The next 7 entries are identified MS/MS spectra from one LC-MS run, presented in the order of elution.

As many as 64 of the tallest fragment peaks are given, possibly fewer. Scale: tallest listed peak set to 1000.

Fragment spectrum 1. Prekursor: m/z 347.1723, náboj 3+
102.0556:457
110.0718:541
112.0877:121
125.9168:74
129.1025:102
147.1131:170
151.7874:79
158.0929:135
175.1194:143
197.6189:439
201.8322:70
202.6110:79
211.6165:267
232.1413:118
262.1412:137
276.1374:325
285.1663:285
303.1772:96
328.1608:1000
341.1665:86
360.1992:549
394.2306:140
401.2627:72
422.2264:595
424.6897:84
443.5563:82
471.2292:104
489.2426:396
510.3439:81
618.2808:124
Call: RQHEEGAGR (99%)
Precursor mass error: -0.4 ppm | Source protein: Probable ATP-dependent RNA helicase DHX34 (DHX34, Q14147) | Order not fixed by the main ion series: R1-Q2
Explained peaks:
102.0556:457 = imm E
110.0718:541 = imm H
112.0877:121 = imm R-17
125.9168:74 = none
129.1025:102 = none
147.1131:170 = none
151.7874:79 = none
158.0929:135 = y1-17
175.1194:143 = y1
197.6189:439 = none
201.8322:70 = none
202.6110:79 = b3-18^2+
211.6165:267 = b3^2+
232.1413:118 = y2
262.1412:137 = none
276.1374:325 = b4^2+
285.1663:285 = b2
303.1772:96 = y3
328.1608:1000 = none
341.1665:86 = precursor-18^3+
360.1992:549 = y4
394.2306:140 = a3
401.2627:72 = none
422.2264:595 = b3
424.6897:84 = b8-17^2+
443.5563:82 = none
471.2292:104 = y5-18
489.2426:396 = y5
510.3439:81 = none
618.2808:124 = y6

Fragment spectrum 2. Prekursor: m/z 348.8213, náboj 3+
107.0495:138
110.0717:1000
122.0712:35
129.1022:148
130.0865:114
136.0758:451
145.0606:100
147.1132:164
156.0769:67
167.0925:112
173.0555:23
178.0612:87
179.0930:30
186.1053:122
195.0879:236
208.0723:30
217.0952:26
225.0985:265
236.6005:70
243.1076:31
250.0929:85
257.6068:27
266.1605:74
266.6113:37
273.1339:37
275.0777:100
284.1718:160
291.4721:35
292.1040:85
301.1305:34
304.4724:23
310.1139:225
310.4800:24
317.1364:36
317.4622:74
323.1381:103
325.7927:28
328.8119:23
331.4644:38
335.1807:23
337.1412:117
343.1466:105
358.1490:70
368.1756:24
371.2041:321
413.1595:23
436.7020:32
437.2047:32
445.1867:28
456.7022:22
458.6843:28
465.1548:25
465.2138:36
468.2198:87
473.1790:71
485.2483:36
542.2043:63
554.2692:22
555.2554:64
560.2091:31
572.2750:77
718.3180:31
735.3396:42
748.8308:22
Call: DGHYSNSHK (99%)
Precursor mass error: -0.0 ppm | Source protein: Peptidyl-prolyl cis-trans isomerase-like 4 (PPIL4, Q8WUA2) | Order not fixed by the main ion series: none
Explained peaks:
107.0495:138 = none
110.0717:1000 = imm H
122.0712:35 = none
129.1022:148 = y1-18
130.0865:114 = y1-17
136.0758:451 = imm Y
145.0606:100 = a2
147.1132:164 = y1
156.0769:67 = none
167.0925:112 = internal GH-28
173.0555:23 = b2
178.0612:87 = none
179.0930:30 = none
186.1053:122 = y3^2+
195.0879:236 = internal GH
208.0723:30 = none
217.0952:26 = none
225.0985:265 = internal SH
236.6005:70 = none
243.1076:31 = none
250.0929:85 = none
257.6068:27 = none
266.1605:74 = y2-18
266.6113:37 = none
273.1339:37 = internal HY-28
275.0777:100 = none
284.1718:160 = y2
291.4721:35 = y7^3+
292.1040:85 = b3-18
301.1305:34 = internal HY
304.4724:23 = none
310.1139:225 = b3
310.4800:24 = y8^3+
317.1364:36 = none
317.4622:74 = none
323.1381:103 = none
325.7927:28 = none
328.8119:23 = none
331.4644:38 = none
335.1807:23 = none
337.1412:117 = none
343.1466:105 = precursor-17^3+
358.1490:70 = internal GHY
368.1756:24 = y6^2+
371.2041:321 = y3
413.1595:23 = none
436.7020:32 = y7^2+
437.2047:32 = y7^2+ M+1
445.1867:28 = none
456.7022:22 = y8-17^2+
458.6843:28 = none
465.1548:25 = none
465.2138:36 = y8^2+
468.2198:87 = y4-17
473.1790:71 = b4
485.2483:36 = y4
542.2043:63 = b5-18
554.2692:22 = y5-18
555.2554:64 = y5-17
560.2091:31 = b5
572.2750:77 = y5
718.3180:31 = y6-17
735.3396:42 = y6
748.8308:22 = none

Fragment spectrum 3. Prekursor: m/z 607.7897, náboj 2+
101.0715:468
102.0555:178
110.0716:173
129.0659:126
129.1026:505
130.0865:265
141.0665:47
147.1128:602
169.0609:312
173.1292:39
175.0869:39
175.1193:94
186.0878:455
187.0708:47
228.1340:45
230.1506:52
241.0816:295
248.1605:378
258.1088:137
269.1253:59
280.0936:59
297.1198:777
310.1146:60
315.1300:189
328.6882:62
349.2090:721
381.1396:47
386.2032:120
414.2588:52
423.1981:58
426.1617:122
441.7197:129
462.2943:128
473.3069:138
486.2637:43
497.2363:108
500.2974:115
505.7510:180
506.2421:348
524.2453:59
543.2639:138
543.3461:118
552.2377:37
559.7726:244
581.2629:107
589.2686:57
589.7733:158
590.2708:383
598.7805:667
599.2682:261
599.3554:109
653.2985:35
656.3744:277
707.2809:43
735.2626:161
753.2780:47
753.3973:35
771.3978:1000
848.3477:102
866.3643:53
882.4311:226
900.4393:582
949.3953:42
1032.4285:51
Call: EGQEN[+0.9840]GHITTK (99%)
Precursor mass error: +6.0 ppm | Source protein: Cation-independent mannose-6-phosphate receptor (IGF2R, P11717) | Order not fixed by the main ion series: none
Explained peaks:
101.0715:468 = imm Q
102.0555:178 = a1
110.0716:173 = imm H
129.0659:126 = none
129.1026:505 = y1-18
130.0865:265 = y1-17
141.0665:47 = none
147.1128:602 = y1
169.0609:312 = b2-18
173.1292:39 = none
175.0869:39 = none
175.1193:94 = none
186.0878:455 = internal GQ
187.0708:47 = b2
228.1340:45 = none
230.1506:52 = y2-18
241.0816:295 = none
248.1605:378 = y2
258.1088:137 = internal QE
269.1253:59 = none
280.0936:59 = none
297.1198:777 = b3-18
310.1146:60 = internal N[+0.9840]GH
315.1300:189 = b3
328.6882:62 = y6^2+
349.2090:721 = y3
381.1396:47 = none
386.2032:120 = y7^2+
414.2588:52 = none
423.1981:58 = internal N[+0.9840]GHI
426.1617:122 = b4-18
441.7197:129 = y8-18^2+
462.2943:128 = y4
473.3069:138 = none
486.2637:43 = none
497.2363:108 = none
500.2974:115 = none
505.7510:180 = y9-18^2+
506.2421:348 = y9-17^2+
524.2453:59 = none
543.2639:138 = y10^2+
543.3461:118 = none
552.2377:37 = none
559.7726:244 = none
581.2629:107 = none
589.2686:57 = none
589.7733:158 = none
590.2708:383 = none
598.7805:667 = precursor-18^2+
599.2682:261 = precursor-17^2+
599.3554:109 = y5
653.2985:35 = none
656.3744:277 = y6
707.2809:43 = none
735.2626:161 = b7-18
753.2780:47 = b7
753.3973:35 = y7-18
771.3978:1000 = y7
848.3477:102 = b8-18
866.3643:53 = b8
882.4311:226 = y8-18
900.4393:582 = y8
949.3953:42 = b9-18
1032.4285:51 = none

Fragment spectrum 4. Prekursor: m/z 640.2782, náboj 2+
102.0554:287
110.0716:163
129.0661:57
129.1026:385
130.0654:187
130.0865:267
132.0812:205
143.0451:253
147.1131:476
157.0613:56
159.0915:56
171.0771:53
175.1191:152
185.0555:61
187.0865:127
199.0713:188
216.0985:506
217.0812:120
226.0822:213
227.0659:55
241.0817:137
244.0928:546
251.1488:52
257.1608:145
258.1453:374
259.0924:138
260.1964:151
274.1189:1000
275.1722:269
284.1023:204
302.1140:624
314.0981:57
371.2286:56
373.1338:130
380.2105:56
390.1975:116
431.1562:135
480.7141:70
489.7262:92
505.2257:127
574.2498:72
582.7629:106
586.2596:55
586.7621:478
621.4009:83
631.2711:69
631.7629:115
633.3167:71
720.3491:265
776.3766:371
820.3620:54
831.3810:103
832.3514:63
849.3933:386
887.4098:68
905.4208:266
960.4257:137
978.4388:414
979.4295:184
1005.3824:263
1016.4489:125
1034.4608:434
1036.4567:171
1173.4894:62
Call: DWEESKDDQK (99%)
Precursor mass error: +4.2 ppm | Source protein: Pre-mRNA-splicing factor ATP-dependent RNA helicase PRP16 (DHX38, Q92620) | Order not fixed by the main ion series: none
Explained peaks:
102.0554:287 = imm E
110.0716:163 = none
129.0661:57 = none
129.1026:385 = y1-18
130.0654:187 = none
130.0865:267 = y1-17
132.0812:205 = none
143.0451:253 = none
147.1131:476 = y1
157.0613:56 = none
159.0915:56 = imm W
171.0771:53 = none
175.1191:152 = none
185.0555:61 = none
187.0865:127 = none
199.0713:188 = internal ES-18
216.0985:506 = internal DQ-28
217.0812:120 = internal ES
226.0822:213 = none
227.0659:55 = none
241.0817:137 = internal EE-18
244.0928:546 = internal DQ
251.1488:52 = none
257.1608:145 = y2-18
258.1453:374 = y2-17
259.0924:138 = internal EE
260.1964:151 = none
274.1189:1000 = a2
275.1722:269 = y2
284.1023:204 = b2-18
302.1140:624 = b2
314.0981:57 = none
371.2286:56 = none
373.1338:130 = none
380.2105:56 = none
390.1975:116 = y3
431.1562:135 = b3
480.7141:70 = y8-18^2+
489.7262:92 = y8^2+
505.2257:127 = y4
574.2498:72 = y9-17^2+
582.7629:106 = y9^2+
586.2596:55 = none
586.7621:478 = none
621.4009:83 = none
631.2711:69 = precursor-18^2+
631.7629:115 = precursor-17^2+
633.3167:71 = y5
720.3491:265 = y6
776.3766:371 = none
820.3620:54 = none
831.3810:103 = y7-18
832.3514:63 = none
849.3933:386 = y7
887.4098:68 = none
905.4208:266 = none
960.4257:137 = y8-18
978.4388:414 = y8
979.4295:184 = none
1005.3824:263 = b8
1016.4489:125 = none
1034.4608:434 = none
1036.4567:171 = none
1173.4894:62 = none

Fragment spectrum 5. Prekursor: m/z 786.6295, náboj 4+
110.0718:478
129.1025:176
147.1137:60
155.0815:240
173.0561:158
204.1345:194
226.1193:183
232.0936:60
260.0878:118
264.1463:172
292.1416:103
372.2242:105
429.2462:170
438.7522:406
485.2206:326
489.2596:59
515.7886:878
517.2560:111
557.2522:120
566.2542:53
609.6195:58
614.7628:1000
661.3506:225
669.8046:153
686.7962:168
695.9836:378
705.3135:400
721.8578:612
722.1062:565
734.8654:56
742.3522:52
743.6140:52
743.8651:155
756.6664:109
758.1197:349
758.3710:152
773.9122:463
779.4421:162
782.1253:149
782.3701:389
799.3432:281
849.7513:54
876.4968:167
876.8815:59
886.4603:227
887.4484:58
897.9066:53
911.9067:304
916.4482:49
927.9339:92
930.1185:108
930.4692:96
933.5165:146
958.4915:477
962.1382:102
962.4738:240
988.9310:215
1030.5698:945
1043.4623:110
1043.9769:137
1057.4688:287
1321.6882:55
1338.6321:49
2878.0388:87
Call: DGSPGGKGDRGEN[+0.9840]GSPGAPGAPGHPGPPGPVGPAGK (90%)
Precursor mass error: +2.3 ppm | Source protein: Collagen alpha-1(III) chain (COL3A1, P02461) | Order not fixed by the main ion series: D1-G2, P4-E12, G14-S15, P16-A18, P19-A21, P22-G23, P28-V31, P33-A34
Explained peaks:
110.0718:478 = imm H
129.1025:176 = y1-18
147.1137:60 = y1
155.0815:240 = internal PG
173.0561:158 = b2
204.1345:194 = y2
226.1193:183 = internal PGA
232.0936:60 = a3
260.0878:118 = b3
264.1463:172 = none
292.1416:103 = internal PGH
372.2242:105 = y4
429.2462:170 = y5
438.7522:406 = y10^2+
485.2206:326 = none
489.2596:59 = none
515.7886:878 = y12^2+
517.2560:111 = internal PGAPGH
557.2522:120 = b12^2+
566.2542:53 = none
609.6195:58 = none
614.7628:1000 = b13^2+
661.3506:225 = y15^2+
669.8046:153 = none
686.7962:168 = b15^2+
695.9836:378 = none
705.3135:400 = b24^3+
721.8578:612 = y33^4+
722.1062:565 = y33^4+ M+1
734.8654:56 = none
742.3522:52 = none
743.6140:52 = y34^4+
743.8651:155 = y34^4+ M+1
756.6664:109 = b26^3+
758.1197:349 = none
758.3710:152 = none
773.9122:463 = y18^2+
779.4421:162 = y9
782.1253:149 = precursor-18^4+
782.3701:389 = precursor-17^4+
799.3432:281 = b18^2+
849.7513:54 = none
876.4968:167 = y10
876.8815:59 = none
886.4603:227 = y21^2+
887.4484:58 = none
897.9066:53 = none
911.9067:304 = b21^2+
916.4482:49 = none
927.9339:92 = none
930.1185:108 = none
930.4692:96 = none
933.5165:146 = y11
958.4915:477 = y23^2+
962.1382:102 = y33^3+
962.4738:240 = y33^3+ M+1
988.9310:215 = b23^2+
1030.5698:945 = y12
1043.4623:110 = none
1043.9769:137 = none
1057.4688:287 = b24^2+
1321.6882:55 = y15
1338.6321:49 = none
2878.0388:87 = none

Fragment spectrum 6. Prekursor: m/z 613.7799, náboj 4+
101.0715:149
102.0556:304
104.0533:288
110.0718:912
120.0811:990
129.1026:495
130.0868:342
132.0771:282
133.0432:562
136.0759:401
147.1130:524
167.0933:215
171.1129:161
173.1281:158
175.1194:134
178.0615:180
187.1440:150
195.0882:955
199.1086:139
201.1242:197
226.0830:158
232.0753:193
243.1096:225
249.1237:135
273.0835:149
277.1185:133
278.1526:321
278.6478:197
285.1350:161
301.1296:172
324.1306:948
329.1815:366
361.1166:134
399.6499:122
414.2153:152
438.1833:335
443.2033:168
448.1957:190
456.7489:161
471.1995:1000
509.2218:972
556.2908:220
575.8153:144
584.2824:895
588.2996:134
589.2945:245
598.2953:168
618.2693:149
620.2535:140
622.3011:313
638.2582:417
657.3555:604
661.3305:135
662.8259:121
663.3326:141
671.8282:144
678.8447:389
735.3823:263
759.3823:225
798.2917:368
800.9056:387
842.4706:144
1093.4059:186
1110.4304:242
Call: GHEFIPTLYHFPTNC[+57.0215]EAC[+57.0215]MK (99%)
Precursor mass error: +3.9 ppm | Source protein: Rho-associated protein kinase 2 (ROCK2, O75116) | Order not fixed by the main ion series: G1-H2, P6-H10, P12-N14
Explained peaks:
101.0715:149 = none
102.0556:304 = imm E
104.0533:288 = imm M
110.0718:912 = imm H
120.0811:990 = imm F
129.1026:495 = y1-18
130.0868:342 = y1-17
132.0771:282 = none
133.0432:562 = imm C(cam)
136.0759:401 = imm Y
147.1130:524 = y1
167.0933:215 = a2
171.1129:161 = internal PT-28
173.1281:158 = none
175.1194:134 = none
178.0615:180 = none
187.1440:150 = none
195.0882:955 = b2
199.1086:139 = internal PT
201.1242:197 = none
226.0830:158 = none
232.0753:193 = internal AC[+57.0215]
243.1096:225 = none
249.1237:135 = internal EF-28
273.0835:149 = none
277.1185:133 = internal EF
278.1526:321 = y2
278.6478:197 = none
285.1350:161 = internal HF
301.1296:172 = internal YH
324.1306:948 = b3
329.1815:366 = none
361.1166:134 = internal C[+57.0215]EA
399.6499:122 = y6^2+
414.2153:152 = internal LYH
438.1833:335 = y3
443.2033:168 = a4
448.1957:190 = internal YHF
456.7489:161 = none
471.1995:1000 = b4
509.2218:972 = y4
556.2908:220 = a5
575.8153:144 = none
584.2824:895 = b5
588.2996:134 = none
589.2945:245 = b10-18^2+
598.2953:168 = b10^2+
618.2693:149 = none
620.2535:140 = y5-18
622.3011:313 = none
638.2582:417 = y5
657.3555:604 = none
661.3305:135 = none
662.8259:121 = b11-18^2+
663.3326:141 = b6-18
671.8282:144 = b11^2+
678.8447:389 = none
735.3823:263 = none
759.3823:225 = internal PTLYHF
798.2917:368 = y6
800.9056:387 = none
842.4706:144 = none
1093.4059:186 = y9-17
1110.4304:242 = y9

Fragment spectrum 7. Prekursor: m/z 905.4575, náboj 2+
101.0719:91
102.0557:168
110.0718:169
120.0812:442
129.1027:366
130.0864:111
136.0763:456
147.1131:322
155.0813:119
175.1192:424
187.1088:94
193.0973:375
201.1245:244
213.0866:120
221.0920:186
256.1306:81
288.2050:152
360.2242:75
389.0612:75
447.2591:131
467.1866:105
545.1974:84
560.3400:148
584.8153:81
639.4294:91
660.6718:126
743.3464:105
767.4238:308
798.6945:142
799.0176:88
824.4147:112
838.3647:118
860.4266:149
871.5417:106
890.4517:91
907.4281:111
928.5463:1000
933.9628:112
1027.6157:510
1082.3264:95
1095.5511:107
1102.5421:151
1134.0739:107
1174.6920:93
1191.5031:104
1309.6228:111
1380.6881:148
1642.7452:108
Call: GYEN[+0.9840]GNFVGPTIISNVK (90%) or GYENGN[+0.9840]FVGPTIISNVK (10%)
Precursor mass error: +3.3 ppm | Source protein: Methylmalonate-semialdehyde/malonate-semialdehyde dehydrogenase [acylating], mitochondrial (ALDH6A1, Q02252) | Order not fixed by the main ion series: G1-Y2, E3-N6, G9-I12, N15-V16
Explained peaks under the best match:
101.0719:91 = none
102.0557:168 = imm E
110.0718:169 = none
120.0812:442 = imm F
129.1027:366 = y1-18
130.0864:111 = y1-17
136.0763:456 = imm Y
147.1131:322 = y1
155.0813:119 = internal GP
175.1192:424 = none
187.1088:94 = none
193.0973:375 = a2
201.1245:244 = internal IS
213.0866:120 = none
221.0920:186 = b2
256.1306:81 = internal GPT
288.2050:152 = none
360.2242:75 = y3
389.0612:75 = none
447.2591:131 = y4
467.1866:105 = none
545.1974:84 = none
560.3400:148 = y5
584.8153:81 = none
639.4294:91 = none
660.6718:126 = none
743.3464:105 = none
767.4238:308 = none
798.6945:142 = none
799.0176:88 = none
824.4147:112 = none
838.3647:118 = none
860.4266:149 = none
871.5417:106 = none
890.4517:91 = none
907.4281:111 = none
928.5463:1000 = y9
933.9628:112 = none
1027.6157:510 = y10
1082.3264:95 = none
1095.5511:107 = none
1102.5421:151 = none
1134.0739:107 = none
1174.6920:93 = y11
1191.5031:104 = none
1309.6228:111 = none
1380.6881:148 = none
1642.7452:108 = none

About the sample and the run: The sample originates from Homo sapiens. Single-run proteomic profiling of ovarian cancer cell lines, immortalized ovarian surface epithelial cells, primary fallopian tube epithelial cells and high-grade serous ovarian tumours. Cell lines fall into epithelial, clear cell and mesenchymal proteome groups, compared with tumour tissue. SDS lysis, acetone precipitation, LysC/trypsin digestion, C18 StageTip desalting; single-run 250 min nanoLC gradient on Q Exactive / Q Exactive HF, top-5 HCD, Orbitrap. Sample conditions: material: cell line; strain: TOV112D. For digestion, trypsin was used. Which fragmentation method? HCD.